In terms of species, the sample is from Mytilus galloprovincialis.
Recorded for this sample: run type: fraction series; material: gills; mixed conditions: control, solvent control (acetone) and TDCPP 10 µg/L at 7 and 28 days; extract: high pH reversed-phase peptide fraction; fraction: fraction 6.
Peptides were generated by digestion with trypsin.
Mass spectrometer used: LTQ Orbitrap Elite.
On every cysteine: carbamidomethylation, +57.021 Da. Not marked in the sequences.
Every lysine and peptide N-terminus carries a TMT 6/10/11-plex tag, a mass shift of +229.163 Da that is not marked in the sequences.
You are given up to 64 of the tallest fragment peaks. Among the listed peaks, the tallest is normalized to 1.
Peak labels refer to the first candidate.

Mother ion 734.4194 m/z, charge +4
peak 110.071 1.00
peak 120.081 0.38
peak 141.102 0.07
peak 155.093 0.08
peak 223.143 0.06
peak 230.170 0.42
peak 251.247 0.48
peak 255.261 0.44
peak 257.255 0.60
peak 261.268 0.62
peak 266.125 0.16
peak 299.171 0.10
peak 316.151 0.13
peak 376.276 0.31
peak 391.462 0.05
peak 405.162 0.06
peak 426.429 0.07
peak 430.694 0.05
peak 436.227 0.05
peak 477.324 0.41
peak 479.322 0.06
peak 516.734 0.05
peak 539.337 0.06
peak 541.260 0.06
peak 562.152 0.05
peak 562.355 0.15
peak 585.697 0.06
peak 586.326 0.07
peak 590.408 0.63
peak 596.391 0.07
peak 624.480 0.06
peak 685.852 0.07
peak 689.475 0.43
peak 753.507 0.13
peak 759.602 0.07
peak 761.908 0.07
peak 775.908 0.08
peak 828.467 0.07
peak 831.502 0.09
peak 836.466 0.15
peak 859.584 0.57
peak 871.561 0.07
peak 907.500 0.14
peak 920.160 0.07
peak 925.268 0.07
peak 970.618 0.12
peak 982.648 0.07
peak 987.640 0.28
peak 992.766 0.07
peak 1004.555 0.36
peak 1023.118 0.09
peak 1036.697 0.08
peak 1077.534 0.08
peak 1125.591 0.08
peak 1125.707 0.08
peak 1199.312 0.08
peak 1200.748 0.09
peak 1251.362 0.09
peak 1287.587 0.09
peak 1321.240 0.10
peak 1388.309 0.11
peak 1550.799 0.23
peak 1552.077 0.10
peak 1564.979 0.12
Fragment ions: Imm-H = 110.07, Imm-F = 120.08, whole tag = 230.17, internal HQ = 266.13, internal QGL = 299.17, internal VSE = 316.15, y1 = 376.28, internal IHQG = 436.23, y2 = 477.32, y3 = 590.41, y4 = 689.48, b9^2 = 775.91, b3 = 831.50, y6 = 859.58, y7-NH3 = 970.62, y7 = 987.64, b9 = 1550.80
ID: EKDFEQVSEFIHQGLVITK
Probability correct: 90%
Modifications: only the fixed ones
Elemental formula: C126[13C]12H219N28[15N]3O38
Bond coverage: 8 of 18
Source protein: Glycine hydroxymethyltransferase (MGAL_10B065489, A0A8B6D9L9)
Location: 186-204
Protein's organism: Mytilus galloprovincialis
Measured neutral mass: 2933.648 Da
Order not fixed by the main ion series: E1-D3, F4-E9, F10-H12, G14-L15